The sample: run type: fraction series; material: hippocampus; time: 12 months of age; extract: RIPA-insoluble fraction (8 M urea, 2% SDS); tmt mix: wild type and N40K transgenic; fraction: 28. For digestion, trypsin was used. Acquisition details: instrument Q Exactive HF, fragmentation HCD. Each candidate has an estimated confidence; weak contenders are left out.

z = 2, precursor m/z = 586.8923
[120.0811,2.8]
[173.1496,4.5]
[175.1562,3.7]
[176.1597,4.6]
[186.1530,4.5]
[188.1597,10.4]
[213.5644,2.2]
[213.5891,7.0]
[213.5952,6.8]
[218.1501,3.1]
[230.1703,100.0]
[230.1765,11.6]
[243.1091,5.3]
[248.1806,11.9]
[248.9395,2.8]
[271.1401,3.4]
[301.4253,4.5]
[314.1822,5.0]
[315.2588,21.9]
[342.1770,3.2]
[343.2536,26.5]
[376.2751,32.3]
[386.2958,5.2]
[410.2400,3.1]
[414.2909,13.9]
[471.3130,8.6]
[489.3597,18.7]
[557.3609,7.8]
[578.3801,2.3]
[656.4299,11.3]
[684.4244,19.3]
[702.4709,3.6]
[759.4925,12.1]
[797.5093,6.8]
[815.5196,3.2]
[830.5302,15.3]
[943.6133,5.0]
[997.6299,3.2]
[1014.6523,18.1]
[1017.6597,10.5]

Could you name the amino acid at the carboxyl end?
The residue is lysine (K).

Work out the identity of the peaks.
376.28 -> y1; 489.36 -> y2; 702.47 -> y4; 759.49 -> y5; 830.53 -> y6; 343.25 -> b1; 414.29 -> b2; 471.31 -> b3; 684.42 -> b5; 797.51 -> b6; 315.26 -> a1; 386.30 -> a2; 656.43 -> a5; 578.38 -> p-NH3^2; 243.11 -> internal-AGN; 271.14 -> internal-GNV; 342.18 -> internal-AGNV; 230.17 -> tag ion

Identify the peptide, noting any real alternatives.
(+229.16)-LAGNVLK(+229.16) 0.98

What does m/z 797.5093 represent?
m/z 797.5093, ion b6, the first 6 residues (LAGNVL), charge 1+.

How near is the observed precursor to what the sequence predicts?
From the calculated m/z, 586.8920, an error of +0.5 ppm follows.